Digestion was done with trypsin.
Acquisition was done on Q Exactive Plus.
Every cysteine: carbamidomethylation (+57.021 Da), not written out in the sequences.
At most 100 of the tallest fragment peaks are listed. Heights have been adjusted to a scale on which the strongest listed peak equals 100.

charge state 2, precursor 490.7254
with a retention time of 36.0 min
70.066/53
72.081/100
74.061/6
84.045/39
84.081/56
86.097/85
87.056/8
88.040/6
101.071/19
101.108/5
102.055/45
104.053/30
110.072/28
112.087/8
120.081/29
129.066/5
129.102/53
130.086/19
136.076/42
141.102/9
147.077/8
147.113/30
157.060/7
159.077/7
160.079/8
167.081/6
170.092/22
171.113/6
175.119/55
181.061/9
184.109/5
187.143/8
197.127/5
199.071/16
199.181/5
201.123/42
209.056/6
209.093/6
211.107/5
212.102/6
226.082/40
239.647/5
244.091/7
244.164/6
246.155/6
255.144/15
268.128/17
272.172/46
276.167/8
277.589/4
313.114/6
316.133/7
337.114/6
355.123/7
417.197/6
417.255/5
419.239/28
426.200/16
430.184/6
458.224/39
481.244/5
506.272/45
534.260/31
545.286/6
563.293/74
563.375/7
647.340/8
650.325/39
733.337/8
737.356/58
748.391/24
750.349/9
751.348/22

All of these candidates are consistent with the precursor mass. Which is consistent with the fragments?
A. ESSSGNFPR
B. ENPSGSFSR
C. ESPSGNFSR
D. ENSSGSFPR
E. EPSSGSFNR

ENSSGSFPR, option D. b and y ions that find a matching peak: 4 for A, 4 for B, 2 for C, 9 for D and 2 for E.

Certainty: firm
Marked peaks: 70.066 = imm P, 84.045 = imm E-18, 87.056 = imm N, 102.055 = a(1), 112.087 = imm R-17, 120.081 = imm F, 175.119 = y(1), 226.082 = b(2)-18, 244.091 = b(2), 255.144 = y(2)-17, 272.172 = y(2), 313.114 = b(3)-18, 417.197 = y(8)-18^2, 419.239 = y(3), 426.200 = y(8)^2, 506.272 = y(4), 545.286 = y(5)-18, 563.293 = y(5), 650.325 = y(6), 737.356 = y(7)